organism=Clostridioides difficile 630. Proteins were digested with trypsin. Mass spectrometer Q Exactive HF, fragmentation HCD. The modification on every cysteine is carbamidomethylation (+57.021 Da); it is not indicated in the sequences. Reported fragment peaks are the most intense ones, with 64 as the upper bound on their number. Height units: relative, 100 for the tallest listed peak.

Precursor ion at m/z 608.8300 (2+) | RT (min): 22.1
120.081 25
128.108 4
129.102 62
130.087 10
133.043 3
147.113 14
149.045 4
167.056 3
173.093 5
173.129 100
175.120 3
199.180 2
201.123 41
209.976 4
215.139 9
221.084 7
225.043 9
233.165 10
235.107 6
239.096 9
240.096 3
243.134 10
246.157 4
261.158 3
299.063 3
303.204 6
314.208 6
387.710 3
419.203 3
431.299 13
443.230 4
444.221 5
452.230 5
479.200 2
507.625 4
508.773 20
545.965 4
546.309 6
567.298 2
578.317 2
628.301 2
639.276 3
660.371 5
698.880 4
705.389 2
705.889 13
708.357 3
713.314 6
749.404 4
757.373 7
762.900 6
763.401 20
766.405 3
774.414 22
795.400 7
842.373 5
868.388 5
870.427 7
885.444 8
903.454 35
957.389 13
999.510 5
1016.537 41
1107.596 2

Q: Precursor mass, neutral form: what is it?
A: The neutral mass is 1215.645 Da, from (m/z − 1.00728) × 2.

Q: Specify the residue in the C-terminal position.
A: K, lysine.

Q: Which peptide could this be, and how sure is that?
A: SILENNDKGVK
How sure: very high, 99%

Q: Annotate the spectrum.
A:
* 129.10 = y1-H2O
* 130.09 = y1-NH3
* 147.11 = y1
* 173.13 = a2
* 201.12 = b2
* 215.14 = internal LE-CO
* 243.13 = internal LE
* 303.20 = y3
* 314.21 = b3
* 387.71 = y7++
* 431.30 = y4
* 443.23 = y8-H2O++
* 452.23 = y8++
* 508.77 = y9++
* 660.37 = y6
* 774.41 = y7
* 885.44 = y8-H2O
* 903.45 = y8
* 999.51 = y9-NH3
* 1016.54 = y9